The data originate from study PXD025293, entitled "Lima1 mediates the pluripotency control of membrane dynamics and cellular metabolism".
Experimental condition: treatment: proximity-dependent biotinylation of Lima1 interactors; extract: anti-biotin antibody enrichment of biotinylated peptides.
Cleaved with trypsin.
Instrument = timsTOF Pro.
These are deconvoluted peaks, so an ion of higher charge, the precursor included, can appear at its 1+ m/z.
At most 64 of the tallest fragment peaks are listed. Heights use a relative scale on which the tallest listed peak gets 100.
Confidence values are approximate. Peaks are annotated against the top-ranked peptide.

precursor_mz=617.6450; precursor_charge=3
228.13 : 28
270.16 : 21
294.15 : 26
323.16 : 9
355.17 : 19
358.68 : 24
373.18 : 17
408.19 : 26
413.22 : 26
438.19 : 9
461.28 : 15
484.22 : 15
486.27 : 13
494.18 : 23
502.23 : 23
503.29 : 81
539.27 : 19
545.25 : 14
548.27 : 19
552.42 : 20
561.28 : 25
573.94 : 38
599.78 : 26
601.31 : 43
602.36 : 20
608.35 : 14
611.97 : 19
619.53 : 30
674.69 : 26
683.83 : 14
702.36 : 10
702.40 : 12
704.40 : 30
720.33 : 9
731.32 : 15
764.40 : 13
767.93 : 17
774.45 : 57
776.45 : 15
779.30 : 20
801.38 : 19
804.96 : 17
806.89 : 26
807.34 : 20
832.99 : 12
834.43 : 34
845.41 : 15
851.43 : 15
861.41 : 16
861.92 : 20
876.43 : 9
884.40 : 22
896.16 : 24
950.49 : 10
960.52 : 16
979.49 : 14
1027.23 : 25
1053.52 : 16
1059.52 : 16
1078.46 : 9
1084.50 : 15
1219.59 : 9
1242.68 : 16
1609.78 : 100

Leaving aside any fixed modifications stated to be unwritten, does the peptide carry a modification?
Modified: yes (oxidation on M14).

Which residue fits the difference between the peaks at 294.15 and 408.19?
Here the gap is 114.04, a match for asparagine (N) with its residue mass of 114.04.

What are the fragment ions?
294.15 [y2], 408.19 [y3], 545.25 [y4], 731.32 [y5], 1219.59 [y9], 683.83 [y10²⁺], 1609.78 [y13], 611.97 [p-NH3³⁺]

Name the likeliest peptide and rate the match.
LQAATFLDFLWHNM[+15.9949]K
Probability: 0.99
Lower-ranked matches: none close

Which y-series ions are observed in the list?
y2, y3, y4, y5, y9, y10 and y13.

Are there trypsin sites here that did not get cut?
None were missed.

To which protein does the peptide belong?
Transducin beta-like protein 3 (Tbl3, Q8C4J7), residues 775 to 789.

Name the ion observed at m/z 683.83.
The peak at m/z 683.83 is the ion y10²⁺, which here means the last 10 residues (FLDFLWHNMK), charge 2+.